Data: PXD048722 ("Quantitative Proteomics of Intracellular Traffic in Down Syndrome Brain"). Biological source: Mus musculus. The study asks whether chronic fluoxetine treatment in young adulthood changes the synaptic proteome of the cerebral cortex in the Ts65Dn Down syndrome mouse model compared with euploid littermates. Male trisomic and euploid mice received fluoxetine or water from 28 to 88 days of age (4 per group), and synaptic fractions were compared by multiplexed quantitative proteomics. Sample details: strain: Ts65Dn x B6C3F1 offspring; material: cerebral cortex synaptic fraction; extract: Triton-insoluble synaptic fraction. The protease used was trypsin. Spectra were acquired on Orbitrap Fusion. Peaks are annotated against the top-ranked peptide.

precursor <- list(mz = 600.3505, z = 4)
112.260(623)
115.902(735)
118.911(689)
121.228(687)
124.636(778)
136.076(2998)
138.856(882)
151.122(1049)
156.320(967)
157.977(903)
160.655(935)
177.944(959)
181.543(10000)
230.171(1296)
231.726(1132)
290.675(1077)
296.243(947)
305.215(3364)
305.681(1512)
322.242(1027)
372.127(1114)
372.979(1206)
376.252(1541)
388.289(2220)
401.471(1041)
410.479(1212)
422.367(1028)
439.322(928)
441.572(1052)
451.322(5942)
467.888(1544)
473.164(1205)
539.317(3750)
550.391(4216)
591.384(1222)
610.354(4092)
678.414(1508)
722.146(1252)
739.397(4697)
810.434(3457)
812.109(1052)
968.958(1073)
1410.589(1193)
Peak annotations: 451.322 (y1); 550.391 (y2); 376.252 (b1); 539.317 (b2); 610.354 (b3); 739.397 (b4); 810.434 (b5); 678.414 (b7^2); 136.076 (Y immonium); 305.215 (cleaved tag)
Candidate: [+304.2071]-AYAEALK[+304.2071]ENSYVK[+304.2071], 0.99
Elemental formula: C91[13C]21H179N19[15N]6O31; Theoretical neutral mass: 2397.3725 Da; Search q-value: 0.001; Taxon: Mus musculus; Order not shown by the fragments: L6-K7, E8-Y11